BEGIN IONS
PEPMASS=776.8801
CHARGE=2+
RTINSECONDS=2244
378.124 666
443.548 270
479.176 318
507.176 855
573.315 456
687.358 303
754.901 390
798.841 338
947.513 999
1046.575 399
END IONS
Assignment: DFDEVLFNHFAAK, 90%
Elemental formula: C73H101N17O21
Calculated monoisotopic mass: 1551.7358 Da
Error: +6.3 ppm
Matched intensity: 80%
Bonds covered: 5 of 12
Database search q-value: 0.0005
Residues the ladder does not order: D1-D3, L6-F7, H9-K13
Labelled peaks: y5 = 573.315, y6 = 687.358, y8 = 947.513, y9 = 1046.575, b3 = 378.124, b4 = 507.176, a4 = 479.176

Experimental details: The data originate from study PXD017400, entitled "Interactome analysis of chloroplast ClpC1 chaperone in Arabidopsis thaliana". The analysed material came from Arabidopsis thaliana. Sample conditions: material: rosette leaf, StrepTactin affinity eluate. Protease: trypsin. Spectra were acquired on Q Exactive.